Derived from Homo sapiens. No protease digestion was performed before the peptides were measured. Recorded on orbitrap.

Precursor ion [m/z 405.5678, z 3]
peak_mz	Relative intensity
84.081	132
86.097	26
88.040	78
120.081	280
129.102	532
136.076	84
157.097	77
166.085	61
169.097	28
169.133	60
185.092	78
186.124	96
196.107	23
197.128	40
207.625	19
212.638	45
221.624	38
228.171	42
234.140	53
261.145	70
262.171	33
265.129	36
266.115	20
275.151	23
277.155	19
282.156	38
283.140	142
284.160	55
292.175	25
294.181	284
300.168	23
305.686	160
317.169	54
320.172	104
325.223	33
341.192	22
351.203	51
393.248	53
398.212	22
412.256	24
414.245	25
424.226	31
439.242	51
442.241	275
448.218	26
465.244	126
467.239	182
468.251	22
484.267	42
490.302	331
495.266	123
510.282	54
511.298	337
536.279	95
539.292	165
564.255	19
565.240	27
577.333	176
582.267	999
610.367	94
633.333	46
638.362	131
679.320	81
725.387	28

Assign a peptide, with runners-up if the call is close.
SPRTPVSPVKF (prob. 0.99)

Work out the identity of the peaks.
{"y1": 166.085, "y2": 294.181, "y3": 393.248, "y3^2": 197.128, "y4": 490.302, "y5": 577.333, "b2": 185.092, "b3": 341.192, "b4": 442.241, "b4^2": 221.624, "b5": 539.292, "b6": 638.362, "b7": 725.387, "y2-17": 277.155, "b4-18": 424.226, "b5-18^2": 261.145, "a2": 157.097, "a4": 414.245, "a5": 511.298, "a6": 610.367, "internal PVS": 284.160, "internal PVK": 325.223, "internal SPVK": 412.256, "imm. K-17": 84.081, "imm. F": 120.081}
Likely co-fragmented peptide: RYFDPANGKF, charge 3, m/z 405.54; its peaks: b2 320.172, y3 351.203, y4 465.244, b3 467.239, y5 536.279, b4 582.267, y6 633.333, b5 679.320